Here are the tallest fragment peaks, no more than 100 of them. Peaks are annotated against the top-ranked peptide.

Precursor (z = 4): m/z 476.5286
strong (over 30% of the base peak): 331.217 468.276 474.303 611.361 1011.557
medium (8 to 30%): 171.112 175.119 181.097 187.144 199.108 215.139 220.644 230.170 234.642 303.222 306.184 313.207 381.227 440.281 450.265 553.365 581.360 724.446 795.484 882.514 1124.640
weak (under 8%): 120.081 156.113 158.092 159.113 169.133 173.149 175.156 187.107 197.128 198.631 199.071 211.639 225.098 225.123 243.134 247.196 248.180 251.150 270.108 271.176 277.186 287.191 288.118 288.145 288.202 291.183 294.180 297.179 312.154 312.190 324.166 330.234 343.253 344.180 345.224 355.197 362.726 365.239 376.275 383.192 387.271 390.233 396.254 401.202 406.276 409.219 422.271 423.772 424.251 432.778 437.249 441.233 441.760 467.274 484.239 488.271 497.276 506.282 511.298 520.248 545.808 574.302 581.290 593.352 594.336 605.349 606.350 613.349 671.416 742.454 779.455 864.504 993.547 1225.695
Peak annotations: 175.12 is y1, 288.20 is y2, 387.27 is y3, 474.30 is y4, 611.36 is y5, 306.18 is y5(2+), 724.45 is y6, 362.73 is y6(2+), 795.48 is y7, 882.51 is y8, 441.76 is y8(2+), 1011.56 is y9, 506.28 is y9(2+), 1124.64 is y10, 1225.70 is y11, 613.35 is y11(2+), 331.22 is b1, 468.28 is b2, 234.64 is b2(2+), 581.36 is b3, 291.18 is b3(2+), 779.46 is b5, 390.23 is b5(2+), 511.30 is b7(2+), 158.09 is y1-NH3, 271.18 is y2-NH3, 593.35 is y5-H2O, 594.34 is y5-NH3, 297.18 is y5-H2O(2+), 864.50 is y8-H2O, 993.55 is y9-H2O, 497.28 is y9-H2O(2+), 450.27 is b2-H2O, 381.23 is b5-H2O(2+), 545.81 is b8-H2O(2+), 303.22 is a1, 440.28 is a2, 553.37 is a3, 159.11 is int SV-CO, 171.11 is int PT-CO, 181.10 is int PT-H2O, 187.11 is int SV, 187.14 is int TI-CO, 197.13 is int TI-H2O, 199.11 is int PT, 215.14 is int TI, 225.10 is int HS, 225.12 is int IE-H2O, 243.13 is int IE, 251.15 is int HL, 270.11 is int ESA-H2O, 288.12 is int ESA, 294.18 is int LPT-H2O, 312.19 is int LPT, 324.17 is int HSV, 344.18 is int TIE, 401.20 is int IESA, 409.22 is int SAIH, 437.25 is int IHSV, 441.23 is int PTIE, 230.17 is tag ion
ID: [+229.1629]-THLPTIESAIHSVLR 99%
Formula: C82[13C]4H144N23[15N]O24 | Calculated mass: 1902.0890 Da | Intensity explained: 84% | Cleavages seen: 14 of 14 | Neutral mass: 1902.085 Da | Order not shown by the fragments: none

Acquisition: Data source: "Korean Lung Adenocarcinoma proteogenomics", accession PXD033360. Material from Homo sapiens was analysed. Sample conditions: material: lung tissue; clinical group: never-smoker lung adenocarcinoma without EGFR or ALK alteration; extract: tryptic peptides, high-pH reversed-phase fraction, global proteome; fraction: 17. Proteins were proteolysed with trypsin. Fragmentation: HCD; instrument: Q Exactive.